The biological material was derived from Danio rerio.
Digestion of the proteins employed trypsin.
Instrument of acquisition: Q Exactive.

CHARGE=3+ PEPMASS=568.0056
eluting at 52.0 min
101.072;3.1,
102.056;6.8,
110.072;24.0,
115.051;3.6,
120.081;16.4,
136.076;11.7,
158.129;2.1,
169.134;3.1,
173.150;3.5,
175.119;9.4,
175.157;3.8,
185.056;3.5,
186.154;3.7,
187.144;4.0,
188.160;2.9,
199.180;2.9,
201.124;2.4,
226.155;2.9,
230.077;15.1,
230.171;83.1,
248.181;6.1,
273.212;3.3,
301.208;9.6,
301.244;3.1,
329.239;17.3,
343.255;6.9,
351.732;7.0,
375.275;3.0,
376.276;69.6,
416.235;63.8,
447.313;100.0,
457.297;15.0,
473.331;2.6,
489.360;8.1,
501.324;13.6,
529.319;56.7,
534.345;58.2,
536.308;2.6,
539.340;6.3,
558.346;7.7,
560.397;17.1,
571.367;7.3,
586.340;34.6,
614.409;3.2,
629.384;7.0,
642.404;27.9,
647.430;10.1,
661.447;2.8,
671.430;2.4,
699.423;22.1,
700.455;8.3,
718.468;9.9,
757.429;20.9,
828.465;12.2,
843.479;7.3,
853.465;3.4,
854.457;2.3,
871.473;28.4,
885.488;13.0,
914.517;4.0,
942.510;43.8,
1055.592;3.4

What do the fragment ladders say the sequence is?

Precursor neutral mass is 1700.995 Da (m/z 568.0056, charge state 3+).

y ions in order from the C-terminus, measured from water plus a proton (19.018):
y1 376.276: +357.258 = K(+229.16)
y2 447.313: +71.037 = A
y3 534.345: +87.032 = S
y4 647.430: +113.085 = L/I
Gap from the last y ion to MH+: 1054.57 = a gap, not read here

b series from the N-terminal end, starting value H+ (1.007):
b1 329.239: +328.232 = V with the terminal +229.16
b2 457.297: +128.058 = Q
b3 586.340: +129.043 = E
b4 699.423: +113.083 = L/I
b5 828.465: +129.042 = E
b6 885.488: +57.023 = G
b7 942.510: +57.022 = G
b8 1055.592: +113.082 = L/I

It matches [+229.1629]-VQELEGGLISAK[+229.1629], which is 1701.008 Da by calculation. The mass differences alone cannot distinguish L from I.

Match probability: 99%
Fragment annotation: 101.072 Q immonium, 102.056 E immonium, 115.051 internal GG, 201.124 internal IS, 230.171 whole tag, 301.244 a1, 329.239 b1, 376.276 y1, 447.313 y2, 457.297 b2, 534.345 y3, 558.346 a3, 586.340 b3, 647.430 y4, 671.430 a4, 699.423 b4, 828.465 b5, 885.488 b6, 914.517 a7, 942.510 b7, 1055.592 b8